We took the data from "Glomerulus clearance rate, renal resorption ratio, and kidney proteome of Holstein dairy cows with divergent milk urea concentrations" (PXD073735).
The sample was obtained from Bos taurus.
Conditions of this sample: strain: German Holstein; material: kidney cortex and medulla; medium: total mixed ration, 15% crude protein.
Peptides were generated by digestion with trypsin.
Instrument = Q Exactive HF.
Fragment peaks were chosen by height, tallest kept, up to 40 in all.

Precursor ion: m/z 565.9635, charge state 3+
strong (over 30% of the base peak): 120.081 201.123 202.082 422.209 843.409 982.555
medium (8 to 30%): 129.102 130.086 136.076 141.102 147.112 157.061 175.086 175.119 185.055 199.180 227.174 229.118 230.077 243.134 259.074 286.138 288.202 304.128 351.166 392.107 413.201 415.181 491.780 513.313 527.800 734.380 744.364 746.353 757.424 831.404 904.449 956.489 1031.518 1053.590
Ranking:
  VEGDLEAPEVDIKGPK (0.90)
Mods: none | Monoisotopic mass: 1694.8727 Da | Error: -2.4 ppm | Share of listed intensity explained: 30% | Bonds covered: 5 of 15 | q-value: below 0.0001 | Precursor neutral mass: 1694.869 Da
Annotation:
* 147.112 = y1
* 982.555 = y9
* 491.780 = y9 2+
* 1053.590 = y10
* 734.380 = y14 2+
* 229.118 = b2
* 286.138 = b3
* 129.102 = y1-H2O
* 130.086 = y1-NH3
* 201.123 = a2
* 415.181 = int EGDL